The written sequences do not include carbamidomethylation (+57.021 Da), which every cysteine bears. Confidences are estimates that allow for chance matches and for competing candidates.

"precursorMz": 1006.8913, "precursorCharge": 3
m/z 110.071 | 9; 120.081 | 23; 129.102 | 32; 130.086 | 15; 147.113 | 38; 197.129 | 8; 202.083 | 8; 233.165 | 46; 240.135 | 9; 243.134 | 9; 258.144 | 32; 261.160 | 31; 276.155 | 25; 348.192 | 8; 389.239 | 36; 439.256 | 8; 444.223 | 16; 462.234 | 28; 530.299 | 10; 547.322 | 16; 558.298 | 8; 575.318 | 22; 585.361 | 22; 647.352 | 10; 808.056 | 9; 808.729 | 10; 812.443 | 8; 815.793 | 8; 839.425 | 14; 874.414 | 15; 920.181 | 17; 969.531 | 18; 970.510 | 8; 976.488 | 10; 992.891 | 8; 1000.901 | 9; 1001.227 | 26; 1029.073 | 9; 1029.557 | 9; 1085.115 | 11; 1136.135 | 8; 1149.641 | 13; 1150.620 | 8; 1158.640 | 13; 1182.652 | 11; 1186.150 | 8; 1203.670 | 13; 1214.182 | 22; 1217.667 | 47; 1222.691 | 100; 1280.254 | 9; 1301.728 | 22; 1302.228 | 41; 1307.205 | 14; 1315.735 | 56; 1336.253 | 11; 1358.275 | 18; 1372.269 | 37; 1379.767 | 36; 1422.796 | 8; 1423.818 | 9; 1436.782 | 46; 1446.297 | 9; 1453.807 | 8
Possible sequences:
- LFSNIPEIAQLHRRLWASVMAPVLEK (confidence 90%)
Modifications: none
Formula: C139H224N38O35S
Mass error: -3.9 ppm
Explained intensity: 70%
Backbone bonds with an ion: 8 of 25
From protein: Pleckstrin homology domain-containing family G member 5 (PLEKHG5, O94827)
Position in protein: 383-408
Stretches of unproven order: L1-F2, P6-A21, P22-V23
Labelled peaks:
m/z 110.071 | 9 [immonium H]; 120.081 | 23 [immonium F]; 129.102 | 32 [y1-H2O]; 130.086 | 15 [y1-NH3]; 147.113 | 38 [y1]; 197.129 | 8 [int. PV]; 202.083 | 8 [int. SN]; 233.165 | 46 [a2]; 240.135 | 9 [none]; 243.134 | 9 [int. EI]; 258.144 | 32 [y2-H2O]; 261.160 | 31 [b2]; 276.155 | 25 [y2]; 348.192 | 8 [b3]; 389.239 | 36 [y3]; 439.256 | 8 [int. PVLE]; 444.223 | 16 [b4-H2O]; 462.234 | 28 [b4]; 530.299 | 10 [none]; 547.322 | 16 [a5]; 558.298 | 8 [b5-NH3]; 575.318 | 22 [b5]; 585.361 | 22 [y5]; 647.352 | 10 [none]; 808.056 | 9 [none]; 808.729 | 10 [none]; 812.443 | 8 [none]; 815.793 | 8 [none]; 839.425 | 14 [none]; 874.414 | 15 [none]; 920.181 | 17 [y24³⁺]; 969.531 | 18 [none]; 970.510 | 8 [none]; 976.488 | 10 [none]; 992.891 | 8 [none]; 1000.901 | 9 [precursor-H2O³⁺]; 1001.227 | 26 [precursor-NH3³⁺]; 1029.073 | 9 [none]; 1029.557 | 9 [none]; 1085.115 | 11 [none]; 1136.135 | 8 [none]; 1149.641 | 13 [none]; 1150.620 | 8 [none]; 1158.640 | 13 [none]; 1182.652 | 11 [none]; 1186.150 | 8 [none]; 1203.670 | 13 [none]; 1214.182 | 22 [y21-NH3²⁺]; 1217.667 | 47 [b21²⁺]; 1222.691 | 100 [y21²⁺]; 1280.254 | 9 [none]; 1301.728 | 22 [none]; 1302.228 | 41 [none]; 1307.205 | 14 [b23-NH3²⁺]; 1315.735 | 56 [b23²⁺]; 1336.253 | 11 [y23²⁺]; 1358.275 | 18 [none]; 1372.269 | 37 [b24²⁺]; 1379.767 | 36 [y24²⁺]; 1422.796 | 8 [none]; 1423.818 | 9 [none]; 1436.782 | 46 [b25²⁺]; 1446.297 | 9 [none]; 1453.807 | 8 [none]

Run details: Species sampled: Homo sapiens. Cleaved with trypsin. Spectra were acquired by HCD fragmentation.